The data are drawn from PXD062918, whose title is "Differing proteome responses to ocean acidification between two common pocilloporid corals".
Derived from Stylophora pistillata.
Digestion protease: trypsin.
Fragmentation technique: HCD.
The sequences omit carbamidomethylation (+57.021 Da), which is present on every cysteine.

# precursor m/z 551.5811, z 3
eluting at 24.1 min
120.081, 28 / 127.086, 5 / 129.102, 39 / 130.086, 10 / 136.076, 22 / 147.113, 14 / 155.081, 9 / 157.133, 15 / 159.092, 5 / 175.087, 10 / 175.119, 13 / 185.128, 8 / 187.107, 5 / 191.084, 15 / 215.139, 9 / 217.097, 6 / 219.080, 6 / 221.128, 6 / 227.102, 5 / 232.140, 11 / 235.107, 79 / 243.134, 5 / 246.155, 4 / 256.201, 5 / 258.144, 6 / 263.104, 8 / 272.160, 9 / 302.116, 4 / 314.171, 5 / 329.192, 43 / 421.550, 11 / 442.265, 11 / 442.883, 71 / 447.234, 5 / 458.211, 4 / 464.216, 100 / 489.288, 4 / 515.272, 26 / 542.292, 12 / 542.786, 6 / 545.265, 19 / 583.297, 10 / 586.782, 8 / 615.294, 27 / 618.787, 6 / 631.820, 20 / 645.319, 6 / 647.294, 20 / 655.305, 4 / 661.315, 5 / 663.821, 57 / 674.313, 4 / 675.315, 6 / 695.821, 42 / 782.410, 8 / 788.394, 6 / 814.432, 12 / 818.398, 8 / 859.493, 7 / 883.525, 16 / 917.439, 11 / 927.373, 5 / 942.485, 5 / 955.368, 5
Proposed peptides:
* DFPGM[Oxidation]M[Oxidation]QGGGKWPGR 0.99
Modified residues: oxidation on M5 and oxidation on M6
Molecular formula: C71H105N21O21S2
Calculated monoisotopic mass: 1651.7235 Da
Precursor error: -1.2 ppm
Cleavages seen: 10 of 14
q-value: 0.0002
Precursor neutral mass: 1651.721 Da
Order not shown by the fragments: D1-F2, G8-K11
Annotated peaks: 120.081 imm. F, 159.092 imm. W, 175.119 y1, 232.140 y2, 235.107 a2, 258.144 y4 2+, 263.104 b2, 302.116 internal PGM[Oxidation], 329.192 y3, 464.216 y13 3+, 515.272 y4, 545.265 y10 2+, 586.782 y11-CH4SO 2+, 615.294 y12-CH4SO 2+, 618.787 y11 2+, 647.294 y12 2+, 663.821 y13-CH4SO 2+, 695.821 y13 2+, 814.432 y8, 942.485 y9